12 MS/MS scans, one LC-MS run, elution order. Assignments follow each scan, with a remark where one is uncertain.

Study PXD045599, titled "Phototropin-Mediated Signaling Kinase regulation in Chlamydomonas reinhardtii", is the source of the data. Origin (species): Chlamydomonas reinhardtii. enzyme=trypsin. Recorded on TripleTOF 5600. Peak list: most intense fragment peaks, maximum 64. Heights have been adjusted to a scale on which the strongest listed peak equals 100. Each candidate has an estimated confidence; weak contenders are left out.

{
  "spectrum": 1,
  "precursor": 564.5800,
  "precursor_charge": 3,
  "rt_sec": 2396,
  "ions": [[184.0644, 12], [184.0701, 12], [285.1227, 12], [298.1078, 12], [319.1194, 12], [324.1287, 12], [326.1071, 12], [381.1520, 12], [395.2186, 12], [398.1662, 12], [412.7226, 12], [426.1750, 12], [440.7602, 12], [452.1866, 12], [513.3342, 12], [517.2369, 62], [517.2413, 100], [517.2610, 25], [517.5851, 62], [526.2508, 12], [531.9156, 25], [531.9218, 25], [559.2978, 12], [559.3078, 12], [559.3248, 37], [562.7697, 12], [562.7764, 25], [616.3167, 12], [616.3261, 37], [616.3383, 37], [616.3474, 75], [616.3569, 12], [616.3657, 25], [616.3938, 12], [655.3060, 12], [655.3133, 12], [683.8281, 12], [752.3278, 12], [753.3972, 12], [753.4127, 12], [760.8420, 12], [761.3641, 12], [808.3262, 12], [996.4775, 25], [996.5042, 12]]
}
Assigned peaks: y5+ = 559.3248, y6+ = 616.3383, y7+ = 753.3972, y8++ = 412.7226, y10+ = 996.4775, y12++ = 562.7764, y15++ = 655.3133, y16++ = 683.8281, b4-H3PO4+ = 285.1227, prec-H3PO4+++ = 531.9156, int DAH = 324.1287, int GDAH = 381.1520
Possible peptides:
  T[+79.9663]SGGGGAGAGDAHGPSLSR (tentative, 45%)
  TS[+79.9663]GGGGAGAGDAHGPSLSR (tentative, 45%)
The doubt is over which residue is modified.
Protein: Uncharacterized protein (CHLRE_03g179941v5, A8IDG9)
Position in protein: 41-59

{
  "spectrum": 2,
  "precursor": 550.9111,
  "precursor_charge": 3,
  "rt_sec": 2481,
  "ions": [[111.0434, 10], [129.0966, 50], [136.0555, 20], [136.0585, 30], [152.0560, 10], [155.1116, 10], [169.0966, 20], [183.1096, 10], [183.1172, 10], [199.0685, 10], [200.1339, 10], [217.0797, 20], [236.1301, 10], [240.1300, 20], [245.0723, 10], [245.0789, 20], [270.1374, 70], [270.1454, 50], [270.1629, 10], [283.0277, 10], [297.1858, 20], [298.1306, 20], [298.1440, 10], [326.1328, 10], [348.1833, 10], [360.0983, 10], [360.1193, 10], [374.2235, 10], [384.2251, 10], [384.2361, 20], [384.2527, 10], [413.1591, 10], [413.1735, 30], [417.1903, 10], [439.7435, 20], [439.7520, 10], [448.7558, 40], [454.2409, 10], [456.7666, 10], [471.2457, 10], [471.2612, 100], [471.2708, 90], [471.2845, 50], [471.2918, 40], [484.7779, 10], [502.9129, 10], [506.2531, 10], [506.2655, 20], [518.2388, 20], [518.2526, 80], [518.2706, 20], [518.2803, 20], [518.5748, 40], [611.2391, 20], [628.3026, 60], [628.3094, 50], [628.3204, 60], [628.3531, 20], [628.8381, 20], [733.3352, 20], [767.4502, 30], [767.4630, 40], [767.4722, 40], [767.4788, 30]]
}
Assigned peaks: y5+ = 471.2708, y8+ = 767.4502, y8++ = 384.2251, y9++ = 448.7558, y10++ = 506.2655, y12++ = 628.3026, b2+ = 283.0277, y5-NH3+ = 454.2409, y9-H2O++ = 439.7435, b3-H3PO4+ = 298.1440, b4-H3PO4+ = 413.1735, prec-H3PO4+++ = 518.2526
Possible peptides:
  DS[+79.9663]LDEDEPAKPAAGR (firm, 99%)
Explained intensity: 26%
Cleavages seen: 6 of 14

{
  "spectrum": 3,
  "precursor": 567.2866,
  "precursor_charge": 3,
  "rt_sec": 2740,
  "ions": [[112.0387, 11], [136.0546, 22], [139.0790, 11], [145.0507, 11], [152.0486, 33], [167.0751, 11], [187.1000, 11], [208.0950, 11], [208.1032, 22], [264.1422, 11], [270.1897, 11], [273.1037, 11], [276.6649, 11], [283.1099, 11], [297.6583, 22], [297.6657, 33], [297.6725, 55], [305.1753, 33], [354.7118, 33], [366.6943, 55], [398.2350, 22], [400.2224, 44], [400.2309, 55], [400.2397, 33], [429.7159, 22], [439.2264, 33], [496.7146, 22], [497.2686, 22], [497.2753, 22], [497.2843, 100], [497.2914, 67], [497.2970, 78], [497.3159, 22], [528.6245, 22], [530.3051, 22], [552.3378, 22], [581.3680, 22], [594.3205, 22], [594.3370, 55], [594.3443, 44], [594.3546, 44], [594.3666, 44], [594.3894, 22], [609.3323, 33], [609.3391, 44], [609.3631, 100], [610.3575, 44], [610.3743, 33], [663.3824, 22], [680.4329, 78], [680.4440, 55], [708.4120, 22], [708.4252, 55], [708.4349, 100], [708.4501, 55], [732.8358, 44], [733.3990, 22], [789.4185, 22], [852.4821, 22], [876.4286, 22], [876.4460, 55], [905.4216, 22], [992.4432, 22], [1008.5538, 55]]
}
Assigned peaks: y4+ = 400.2309, y5+ = 497.2843, y6+ = 594.3370, y6++ = 297.6725, y10++ = 496.7146, b2+ = 270.1897, b6++ = 276.6649, b7+ = 609.3391, b7++ = 305.1753, b8+ = 708.4120, b8++ = 354.7118, b9++ = 398.2350, b10+ = 852.4821, y11-H3PO4++ = 497.2686
Possible peptides:
  RLPGAGGVSGSS[+79.9663]PPPGAR (fair, 65%)
  RLPGAGGVSGS[+79.9663]SPPPGAR (speculative, 25%)
  RLPGAGGVS[+79.9663]GSSPPPGAR (speculative, 10%)
The doubt is over which residue is modified.
Protein: R3H-associated N-terminal domain-containing protein (CHLRE_01g040100v5, A0A2K3E7B4)
Position in protein: 385-402

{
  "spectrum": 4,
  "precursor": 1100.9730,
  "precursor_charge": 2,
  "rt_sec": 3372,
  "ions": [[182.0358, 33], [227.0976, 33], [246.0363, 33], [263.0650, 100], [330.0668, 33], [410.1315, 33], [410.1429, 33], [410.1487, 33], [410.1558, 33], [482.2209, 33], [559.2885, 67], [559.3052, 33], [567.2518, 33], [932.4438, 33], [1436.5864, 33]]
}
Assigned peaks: y5+ = 559.2885, b2+ = 263.0650, b3+ = 410.1429
Possible peptides:
  DM[+15.9949]FVEQPEYDDEQPETGR (tentative, 60%)
  none of these (tentative, 40%)

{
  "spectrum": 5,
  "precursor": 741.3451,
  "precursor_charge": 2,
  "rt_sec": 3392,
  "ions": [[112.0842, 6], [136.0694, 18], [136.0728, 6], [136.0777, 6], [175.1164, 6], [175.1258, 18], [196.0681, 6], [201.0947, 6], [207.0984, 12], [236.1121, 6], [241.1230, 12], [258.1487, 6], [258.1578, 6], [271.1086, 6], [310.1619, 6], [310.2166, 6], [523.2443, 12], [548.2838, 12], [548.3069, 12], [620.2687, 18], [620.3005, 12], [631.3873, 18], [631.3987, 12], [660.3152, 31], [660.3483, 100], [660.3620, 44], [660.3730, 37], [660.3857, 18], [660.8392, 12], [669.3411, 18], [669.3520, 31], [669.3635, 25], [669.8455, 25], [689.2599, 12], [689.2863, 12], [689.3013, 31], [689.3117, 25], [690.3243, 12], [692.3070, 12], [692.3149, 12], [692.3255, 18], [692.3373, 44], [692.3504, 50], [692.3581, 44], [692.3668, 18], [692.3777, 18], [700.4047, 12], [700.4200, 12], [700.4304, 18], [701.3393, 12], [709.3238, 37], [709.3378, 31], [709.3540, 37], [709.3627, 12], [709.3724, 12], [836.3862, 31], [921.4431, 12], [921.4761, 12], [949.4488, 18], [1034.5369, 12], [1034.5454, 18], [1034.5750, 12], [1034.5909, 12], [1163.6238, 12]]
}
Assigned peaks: y1+ = 175.1164, b5+ = 620.2687, y2-CH4SO+ = 258.1578, b6-H3PO4+ = 689.3013, b8-H3PO4+ = 949.4488, prec-H3PO4++ = 692.3504, prec-CH4SO++ = 709.3378, imm(Y) = 136.0777
Possible peptides:
  YANRDS[+79.9663]FIIM[+15.9949]R (good, 90%)
Explained intensity: 14%
Cleavages seen: 2 of 10

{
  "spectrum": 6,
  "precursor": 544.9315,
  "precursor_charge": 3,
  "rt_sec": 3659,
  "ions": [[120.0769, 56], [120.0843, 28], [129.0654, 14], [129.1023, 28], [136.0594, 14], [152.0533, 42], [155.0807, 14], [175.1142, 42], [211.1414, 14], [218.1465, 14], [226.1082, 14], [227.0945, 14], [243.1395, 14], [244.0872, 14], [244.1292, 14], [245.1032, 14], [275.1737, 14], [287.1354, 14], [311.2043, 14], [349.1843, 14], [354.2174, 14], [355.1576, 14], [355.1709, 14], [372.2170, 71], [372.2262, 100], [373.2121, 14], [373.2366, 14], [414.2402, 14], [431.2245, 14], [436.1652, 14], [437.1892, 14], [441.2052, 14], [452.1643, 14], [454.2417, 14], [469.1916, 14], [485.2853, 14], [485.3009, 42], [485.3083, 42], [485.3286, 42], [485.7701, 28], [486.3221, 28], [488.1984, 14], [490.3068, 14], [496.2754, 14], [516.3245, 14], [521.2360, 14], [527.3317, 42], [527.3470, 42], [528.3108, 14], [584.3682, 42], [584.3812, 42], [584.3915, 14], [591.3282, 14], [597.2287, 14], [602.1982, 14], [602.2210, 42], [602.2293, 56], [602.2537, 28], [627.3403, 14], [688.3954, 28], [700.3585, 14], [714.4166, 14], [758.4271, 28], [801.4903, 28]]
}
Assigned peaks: y2+ = 218.1465, y3+ = 275.1737, y4+ = 372.2262, y5+ = 485.3083, y6+ = 584.3812, y8++ = 414.2402, b6+ = 602.2210, y1-H2O+ = 129.1023, y4-H2O+ = 354.2174, b5-H2O+ = 469.1916, imm(F) = 120.0843
Possible peptides:
  M[+15.9949]PGANDFGNEVIPGAK (good, 90%)
Explained intensity: 23%
Cleavages seen: 7 of 15
Protein: Glucose-1-phosphate adenylyltransferase (STA6, Q9LLL6)
Position in protein: 312-327

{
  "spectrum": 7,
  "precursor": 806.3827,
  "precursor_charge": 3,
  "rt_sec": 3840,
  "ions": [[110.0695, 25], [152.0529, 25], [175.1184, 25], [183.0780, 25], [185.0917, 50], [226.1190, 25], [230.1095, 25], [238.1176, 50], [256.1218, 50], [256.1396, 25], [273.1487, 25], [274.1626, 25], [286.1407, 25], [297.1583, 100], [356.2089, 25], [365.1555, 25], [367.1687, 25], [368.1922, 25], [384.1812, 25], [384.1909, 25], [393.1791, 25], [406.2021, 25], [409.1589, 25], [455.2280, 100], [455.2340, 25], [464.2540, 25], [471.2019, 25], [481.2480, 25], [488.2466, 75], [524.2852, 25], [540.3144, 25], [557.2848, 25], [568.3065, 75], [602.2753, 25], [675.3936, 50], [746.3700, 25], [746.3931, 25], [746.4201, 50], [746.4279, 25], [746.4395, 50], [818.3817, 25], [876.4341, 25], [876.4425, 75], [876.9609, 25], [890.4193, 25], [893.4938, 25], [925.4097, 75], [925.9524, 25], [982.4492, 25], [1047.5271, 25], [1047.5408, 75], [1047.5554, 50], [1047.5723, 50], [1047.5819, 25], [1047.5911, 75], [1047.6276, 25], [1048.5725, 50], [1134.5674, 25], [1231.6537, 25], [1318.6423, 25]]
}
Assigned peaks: y1+ = 175.1184, y8+ = 746.4201, y9+ = 893.4938, y11+ = 1047.5554, y11++ = 524.2852, y18++ = 925.4097, b2+ = 185.0917, b4+ = 384.1909, b5+ = 455.2280, b6+ = 568.3065, y9-NH3+ = 876.4425, y14-H3PO4+ = 1318.6423, y18-H3PO4++ = 876.4341, b3-H2O+ = 238.1176, a6+ = 540.3144, int PAQ = 297.1583, int PAQA = 368.1922, imm(H) = 110.0695
Possible peptides:
  SPAQALPAQHSDS[+79.9663]PGFASAALGTR (fair, 75%)
  SPAQALPAQHS[+79.9663]DSPGFASAALGTR (speculative, 15%)
The doubt is over which residue is modified.
Protein: PX domain-containing protein (CHLRE_07g326450v5, A0A2K3DJJ2)
Position in protein: 38-61

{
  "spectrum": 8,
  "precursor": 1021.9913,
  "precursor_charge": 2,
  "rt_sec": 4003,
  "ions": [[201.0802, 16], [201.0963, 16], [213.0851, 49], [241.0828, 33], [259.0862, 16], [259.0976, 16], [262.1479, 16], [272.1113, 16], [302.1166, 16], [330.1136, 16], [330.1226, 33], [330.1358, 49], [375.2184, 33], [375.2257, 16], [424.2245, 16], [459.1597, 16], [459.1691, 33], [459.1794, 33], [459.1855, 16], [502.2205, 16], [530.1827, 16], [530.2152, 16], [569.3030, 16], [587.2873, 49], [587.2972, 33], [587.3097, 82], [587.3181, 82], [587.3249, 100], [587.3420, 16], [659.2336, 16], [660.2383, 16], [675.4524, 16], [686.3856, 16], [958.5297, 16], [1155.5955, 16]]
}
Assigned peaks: y3+ = 375.2257, y5+ = 587.3097, y6+ = 686.3856, y11+ = 1155.5955, b2+ = 259.0976, b3+ = 330.1358, b4+ = 459.1691, b5+ = 530.2152, y5-H2O+ = 569.3030, b2-H2O+ = 241.0828, a5+ = 502.2205
Possible peptides:
  [+42.0106]-SEAEAETQSGPVEVPDIDK (good, 90%)
Explained intensity: 32%
Cleavages seen: 8 of 18
Protein: K Homology domain-containing protein (CHLRE_16g672750v5, A8J3F8)
Position in protein: 2-20

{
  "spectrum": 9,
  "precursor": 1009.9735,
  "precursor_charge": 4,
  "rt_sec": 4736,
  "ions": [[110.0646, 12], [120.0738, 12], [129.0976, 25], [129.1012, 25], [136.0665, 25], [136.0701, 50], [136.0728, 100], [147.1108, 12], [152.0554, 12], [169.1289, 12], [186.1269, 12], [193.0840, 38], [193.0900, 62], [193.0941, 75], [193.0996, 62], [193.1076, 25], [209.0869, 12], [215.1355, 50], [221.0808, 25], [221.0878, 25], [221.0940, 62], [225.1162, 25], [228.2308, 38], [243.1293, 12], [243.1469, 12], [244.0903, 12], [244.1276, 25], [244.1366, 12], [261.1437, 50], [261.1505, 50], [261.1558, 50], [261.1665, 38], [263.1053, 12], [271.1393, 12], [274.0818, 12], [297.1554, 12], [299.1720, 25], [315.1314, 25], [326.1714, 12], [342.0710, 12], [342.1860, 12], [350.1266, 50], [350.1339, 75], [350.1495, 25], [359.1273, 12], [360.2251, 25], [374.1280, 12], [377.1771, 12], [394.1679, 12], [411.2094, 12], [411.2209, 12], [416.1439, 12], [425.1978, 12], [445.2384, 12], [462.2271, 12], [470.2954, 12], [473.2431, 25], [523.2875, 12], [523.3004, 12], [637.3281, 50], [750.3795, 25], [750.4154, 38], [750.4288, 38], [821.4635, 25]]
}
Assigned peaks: y1+ = 147.1108, y2+ = 261.1558, y3+ = 360.2251, y4+ = 523.2875, y5+ = 637.3281, y6+ = 750.4154, y7+ = 821.4635, b2+ = 221.0940, b3+ = 350.1339, y1-H2O+ = 129.1012, y2-H2O+ = 243.1469, y2-NH3+ = 244.1276, a2+ = 193.0996, int AIN = 299.1720, int DQA = 315.1314, int PVE = 326.1714, int DDQG = 416.1439, int PVEF = 473.2431, imm(Y) = 136.0728
Possible peptides:
  GYEIELARIS[+79.9663]DDEEEDDQGKQPVEFDQAINYVNK (good, 90%)
Explained intensity: 39%
Cleavages seen: 9 of 33
Protein: Histone deacetylase interacting domain-containing protein (CHLRE_03g180800v5, A0A2K3DXQ9)
Position in protein: 105-138

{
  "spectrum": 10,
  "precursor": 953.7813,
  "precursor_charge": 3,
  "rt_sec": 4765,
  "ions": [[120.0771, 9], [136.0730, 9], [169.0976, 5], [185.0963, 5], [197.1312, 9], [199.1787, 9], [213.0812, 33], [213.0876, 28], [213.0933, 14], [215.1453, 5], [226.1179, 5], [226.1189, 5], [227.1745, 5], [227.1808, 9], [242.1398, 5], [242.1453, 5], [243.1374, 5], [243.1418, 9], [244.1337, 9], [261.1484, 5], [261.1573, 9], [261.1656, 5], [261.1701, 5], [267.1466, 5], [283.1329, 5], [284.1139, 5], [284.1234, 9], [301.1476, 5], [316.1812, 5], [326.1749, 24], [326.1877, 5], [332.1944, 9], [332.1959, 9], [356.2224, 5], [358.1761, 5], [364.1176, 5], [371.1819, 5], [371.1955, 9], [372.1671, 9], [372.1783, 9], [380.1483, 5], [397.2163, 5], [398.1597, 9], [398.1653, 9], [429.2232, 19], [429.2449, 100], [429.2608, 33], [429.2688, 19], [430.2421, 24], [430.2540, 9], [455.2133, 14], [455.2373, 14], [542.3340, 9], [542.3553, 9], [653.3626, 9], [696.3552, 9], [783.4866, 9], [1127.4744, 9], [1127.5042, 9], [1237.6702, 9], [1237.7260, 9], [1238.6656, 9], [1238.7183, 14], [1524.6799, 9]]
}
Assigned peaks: y2+ = 261.1573, y3+ = 332.1944, y4+ = 429.2449, y5+ = 542.3340, y7+ = 783.4866, y11+ = 1237.6702, b2+ = 227.1745, b3+ = 356.2224, y2-NH3+ = 244.1337, y6-NH3+ = 653.3626, b10-H3PO4+ = 1127.4744, a2+ = 199.1787, int PDA = 284.1234, int PDL = 326.1749, int EIQ = 371.1955, int LEE = 372.1783, int PDLE = 455.2133, int PDLEIQ = 696.3552, y11+ isotope = 1238.6656
Possible peptides:
  LLEELS[+79.9663]DDDDPDANPDLEIQIPANK (good, 90%)
Explained intensity: 39%
Cleavages seen: 8 of 24
Protein: J domain-containing protein (CHLRE_12g560400v5, A0A2K3D5I1)
Position in protein: 332-356

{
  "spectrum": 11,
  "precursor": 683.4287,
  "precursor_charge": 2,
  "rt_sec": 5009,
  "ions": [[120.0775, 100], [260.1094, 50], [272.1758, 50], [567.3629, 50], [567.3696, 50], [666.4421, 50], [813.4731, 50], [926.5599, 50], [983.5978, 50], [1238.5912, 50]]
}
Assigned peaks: y2+ = 272.1758, y5+ = 567.3629, y6+ = 666.4421, y7+ = 813.4731, y8+ = 926.5599, y9+ = 983.5978
Possible peptides:
  VLGLGLM[+15.9949]VPVVPR (good, 90%)
Explained intensity: 55%
Cleavages seen: 6 of 12
Protein: Uncharacterized protein (CHLRE_05g242858v5, A0A2K3DSE3)
Position in protein: 1513-1525

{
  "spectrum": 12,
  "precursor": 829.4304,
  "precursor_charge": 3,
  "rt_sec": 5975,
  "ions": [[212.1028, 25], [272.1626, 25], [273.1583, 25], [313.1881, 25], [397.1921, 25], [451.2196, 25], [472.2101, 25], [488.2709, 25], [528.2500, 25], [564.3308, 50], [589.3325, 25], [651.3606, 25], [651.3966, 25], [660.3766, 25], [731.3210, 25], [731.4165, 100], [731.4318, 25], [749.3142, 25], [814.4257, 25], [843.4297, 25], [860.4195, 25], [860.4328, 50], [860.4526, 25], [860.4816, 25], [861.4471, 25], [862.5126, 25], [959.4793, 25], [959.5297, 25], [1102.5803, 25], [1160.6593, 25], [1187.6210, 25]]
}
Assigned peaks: y5+ = 589.3325, y6+ = 660.3766, y7+ = 731.4165, y8+ = 860.4526, y9+ = 959.5297, y11+ = 1187.6210, b8+ = 749.3142, b10+ = 959.4793, y8-NH3+ = 843.4297, y17-H2O++ = 860.4816, b8-H3PO4+ = 651.3606, b8-H2O+ = 731.3210, b13-H3PO4+ = 1102.5803, int GPG = 212.1028
Possible peptides:
  AVSGPGLS[+79.9663]PLPSGVEVVEAATELAR (tentative, 55%)
  AVS[+79.9663]GPGLSPLPSGVEVVEAATELAR (speculative, 25%)
  AVSGPGLSPLPS[+79.9663]GVEVVEAATELAR (speculative, 10%)
The doubt is over which residue is modified.
Protein: Ubiquitin-like domain-containing protein (CHLRE_16g651350v5, A0A2K3CSX4)
Position in protein: 879-903